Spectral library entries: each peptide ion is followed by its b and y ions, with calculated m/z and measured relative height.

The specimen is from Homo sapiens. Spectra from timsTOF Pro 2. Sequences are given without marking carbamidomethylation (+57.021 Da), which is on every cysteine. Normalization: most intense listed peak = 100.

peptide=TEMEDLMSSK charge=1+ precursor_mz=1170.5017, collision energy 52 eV
321.177	29	y3
452.217	61	y4
565.301	84	y5
606.208	49	b5
680.328	100	y6
850.332	78	b7
940.411	67	y8

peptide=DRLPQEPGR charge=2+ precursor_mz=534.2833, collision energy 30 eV
329.193	68	y3
586.294	27	y5
610.331	24	b5
683.347	100	y6
739.373	40	b6
796.431	72	y7
836.426	59	b7
893.448	52	b8

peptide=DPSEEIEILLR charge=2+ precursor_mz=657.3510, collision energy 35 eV
213.087	62	b2
401.287	67	y3
429.162	99	b4
514.371	75	y4
558.204	74	b5
643.414	100	y5
671.288	57	b6
756.498	96	y6
885.540	77	y7
1014.583	52	y8
1101.615	78	y9
1198.668	45	y10

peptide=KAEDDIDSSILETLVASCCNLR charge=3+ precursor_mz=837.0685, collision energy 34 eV
288.203	44	y2
402.246	81	y3
490.226	40	y8^2
537.751	60	b10^2
546.768	56	y9^2
559.236	30	b5
562.277	18	y4
594.293	54	b11^2
597.292	60	y10^2
658.814	61	b12^2
672.320	10	b6
709.338	66	b13^2
718.355	34	y12^2
722.307	50	y5
765.880	52	b14^2
787.347	43	b7
809.339	60	y6
815.415	64	b15^2
850.933	22	b16^2
880.376	100	y7
919.443	5	y16^2
961.411	29	b9
979.445	64	y8
1074.495	10	b10
1092.529	10	y9
1187.579	37	b11
1193.577	32	y10
1316.622	18	b12
1417.669	52	b13

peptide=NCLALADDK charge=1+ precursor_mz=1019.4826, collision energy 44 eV
388.165	68	b3
459.202	100	b4
561.288	56	y5
572.286	65	b5
632.325	43	y6

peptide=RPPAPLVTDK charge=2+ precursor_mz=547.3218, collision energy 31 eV
262.140	82	y2
363.187	80	y3
422.251	36	b4
462.256	51	y4
632.388	100	b6
672.393	91	y6
731.456	37	b7
832.504	38	b8
840.483	26	y8
937.535	25	y9
947.531	40	b9